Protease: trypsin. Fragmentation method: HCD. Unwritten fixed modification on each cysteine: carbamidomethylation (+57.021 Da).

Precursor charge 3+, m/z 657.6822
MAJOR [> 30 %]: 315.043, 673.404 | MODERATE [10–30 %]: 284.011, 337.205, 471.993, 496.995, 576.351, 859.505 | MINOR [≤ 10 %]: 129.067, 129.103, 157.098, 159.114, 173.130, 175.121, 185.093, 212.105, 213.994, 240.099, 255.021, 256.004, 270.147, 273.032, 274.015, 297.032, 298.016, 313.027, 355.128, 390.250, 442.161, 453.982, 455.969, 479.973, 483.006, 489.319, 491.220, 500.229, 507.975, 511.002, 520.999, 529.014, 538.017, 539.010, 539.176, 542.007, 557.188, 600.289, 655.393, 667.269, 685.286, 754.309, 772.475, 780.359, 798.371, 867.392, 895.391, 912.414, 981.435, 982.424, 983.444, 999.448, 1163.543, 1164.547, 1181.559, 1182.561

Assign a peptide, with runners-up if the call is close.
(-17.03)-QQDSDKLNSLSVPSVSKR
Match confidence: 0.99

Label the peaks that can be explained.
{"175.121": "y1", "390.250": "y3", "489.319": "y4", "576.351": "y5", "673.404": "y6", "337.205": "y6^2+", "772.475": "y7", "859.505": "y8", "240.099": "b2", "355.128": "b3", "442.161": "b4", "557.188": "b5", "685.286": "b6", "798.371": "b7", "912.414": "b8", "999.448": "b9", "500.229": "b9^2+", "600.289": "b11^2+", "655.393": "y6-H2O", "539.176": "b5-H2O", "667.269": "b6-H2O", "780.359": "b7-H2O", "895.391": "b8-NH3", "981.435": "b9-H2O", "982.424": "b9-NH3", "491.220": "b9-H2O^2+", "1181.559": "b11-H2O", "212.105": "a2", "157.098": "int(PS-CO)", "185.093": "int(PS)", "1182.561": "b11-H2O isotope"}

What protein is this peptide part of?
Guided entry of tail-anchored proteins factor CAMLG (CAMLG, P49069), residues 67 to 84.